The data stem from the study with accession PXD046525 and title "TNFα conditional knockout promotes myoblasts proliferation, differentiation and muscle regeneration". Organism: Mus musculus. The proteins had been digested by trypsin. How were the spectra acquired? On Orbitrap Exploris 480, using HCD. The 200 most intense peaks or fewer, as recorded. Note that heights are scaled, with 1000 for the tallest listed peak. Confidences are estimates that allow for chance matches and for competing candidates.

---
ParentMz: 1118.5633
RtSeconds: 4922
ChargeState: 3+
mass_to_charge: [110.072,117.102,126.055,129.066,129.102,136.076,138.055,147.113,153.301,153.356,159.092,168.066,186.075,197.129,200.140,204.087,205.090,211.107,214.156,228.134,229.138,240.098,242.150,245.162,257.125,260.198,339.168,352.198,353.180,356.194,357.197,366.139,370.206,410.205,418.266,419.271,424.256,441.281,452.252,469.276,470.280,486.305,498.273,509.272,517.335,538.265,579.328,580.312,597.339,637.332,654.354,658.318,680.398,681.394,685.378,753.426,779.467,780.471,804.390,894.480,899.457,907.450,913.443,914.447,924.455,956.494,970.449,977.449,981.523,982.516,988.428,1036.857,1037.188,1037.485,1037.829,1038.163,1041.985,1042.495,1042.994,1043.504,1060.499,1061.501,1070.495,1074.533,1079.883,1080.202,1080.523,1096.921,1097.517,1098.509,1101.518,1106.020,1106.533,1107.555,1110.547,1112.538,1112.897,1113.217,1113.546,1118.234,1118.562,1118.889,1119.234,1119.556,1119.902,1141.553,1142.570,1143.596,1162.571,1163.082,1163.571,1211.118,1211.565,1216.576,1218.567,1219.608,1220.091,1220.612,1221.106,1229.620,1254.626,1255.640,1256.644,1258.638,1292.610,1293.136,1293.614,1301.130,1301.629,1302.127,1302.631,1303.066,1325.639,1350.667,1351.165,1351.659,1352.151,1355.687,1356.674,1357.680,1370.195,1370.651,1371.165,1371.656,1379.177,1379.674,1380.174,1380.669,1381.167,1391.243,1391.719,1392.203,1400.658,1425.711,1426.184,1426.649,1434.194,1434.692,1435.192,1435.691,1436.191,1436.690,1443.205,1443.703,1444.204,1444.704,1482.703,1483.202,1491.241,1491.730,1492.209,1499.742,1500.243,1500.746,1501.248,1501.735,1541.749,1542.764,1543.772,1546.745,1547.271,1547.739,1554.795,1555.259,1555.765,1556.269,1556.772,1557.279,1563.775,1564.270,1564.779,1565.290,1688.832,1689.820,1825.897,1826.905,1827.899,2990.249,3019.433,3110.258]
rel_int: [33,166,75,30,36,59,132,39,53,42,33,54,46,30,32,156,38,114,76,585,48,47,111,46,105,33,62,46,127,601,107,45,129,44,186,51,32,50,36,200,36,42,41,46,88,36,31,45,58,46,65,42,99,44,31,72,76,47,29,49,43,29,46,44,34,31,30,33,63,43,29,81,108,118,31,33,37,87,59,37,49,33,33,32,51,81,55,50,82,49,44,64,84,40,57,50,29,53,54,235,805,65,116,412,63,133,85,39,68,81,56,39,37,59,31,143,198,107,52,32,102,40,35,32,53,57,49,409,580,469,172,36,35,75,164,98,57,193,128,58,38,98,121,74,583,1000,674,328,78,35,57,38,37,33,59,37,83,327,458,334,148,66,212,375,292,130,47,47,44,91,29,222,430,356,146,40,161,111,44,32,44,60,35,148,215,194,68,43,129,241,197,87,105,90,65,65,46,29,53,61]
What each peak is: y1 +K (147.113), y2 +L (260.198), y4 +GT (418.266), y5 +V (517.335), y6 +Y (680.398), y7 +V (779.467), y8 +D (894.480), y9 +S (981.523), y10 +C(cam) (1141.553), y11 +L (1254.626), y12 +T (1355.687), y13 +W (1541.749), y14 +F (1688.832), y15 +H (1825.897), y15^2 (913.443), y18^2 +QEQ (1106.020), y19^2 +L (1162.571), y20^2 +N (1219.608), y21^2 +Y (1301.130), y22^2 +V (1350.667), y23^2 +G (1379.177), y24^2 +Q (1443.205), y25^2 +L (1499.742), y26^2 +Q (1563.775), b2 +VQ (228.134), b3 +Q (356.194), b4 +L (469.276), b5 +Q (597.339), b6 +G (654.354), b7 +V (753.426), b26^2 (1547.739), y1-H2O (129.102), y18-NH3^2 (1097.517), y21-NH3^2 (1292.610), y23-NH3^2 (1370.651), y24-H2O^2 (1434.194), y24-NH3^2 (1434.692), y25-NH3^2 (1491.241), y26-NH3^2 (1555.259), b2-NH3 (211.107), b3-NH3 (339.168), b4-NH3 (452.252), b5-H2O (579.328), b5-NH3 (580.312), b6-NH3 (637.332), b8-NH3 (899.457), a2 (200.140), a4 (441.281), p-NH3^3 (1112.897), p^3 (1118.562), int. QL-CO (214.156), int. QL (242.150), int. QQ (257.125), int. QQL (370.206), imm(H) (110.072), imm(Y) (136.076), imm(W) (159.092), b2 13C (229.138), b3 13C (357.197), y4 13C (419.271), b4 13C (470.280), y7 13C (780.471), p^3 13C (1118.889), y19^2 13C (1163.082), y11 13C (1255.640), y11 13C2 (1256.644), y21^2 13C (1301.629), y21^2 13C2 (1302.127), y21^2 13C3 (1302.631), y22^2 13C (1351.165), y22^2 13C2 (1351.659), y22^2 13C3 (1352.151), y23-NH3^2 13C (1371.165), y23-NH3^2 13C2 (1371.656), y23^2 13C (1379.674), y23^2 13C2 (1380.174), y23^2 13C3 (1380.669), y24-NH3^2 13C (1435.192), y24-NH3^2 13C2 (1435.691), y24-NH3^2 13C3 (1436.191), y24^2 13C (1443.703), y24^2 13C2 (1444.204), y24^2 13C3 (1444.704), y25-NH3^2 13C (1491.730), y25^2 13C (1500.243), y25^2 13C2 (1500.746), y25^2 13C3 (1501.248), y13 13C (1542.764), y13 13C2 (1543.772), y26-NH3^2 13C (1555.765), y26-NH3^2 13C2 (1556.269), y26-NH3^2 13C3 (1556.772), y26^2 13C (1564.270), y26^2 13C2 (1564.779), y26^2 13C3 (1565.290), y15 13C (1826.905), y15 13C2 (1827.899)
Suggested sequence: VQQLQGVYNLQEQHFWTLC(cam)SDVYVGTLK
Chance of being right: 0.99
PTMs: carbamidomethylation on C19 | Formula: C152H229N39O45S | Theoretical neutral mass: 3352.6550 Da | Precursor mass error: +3.9 ppm | Intensity explained: 72% | Cleavages seen: 23 of 27 | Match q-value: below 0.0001 | Species: Mus musculus | Measured neutral mass: 3352.668 Da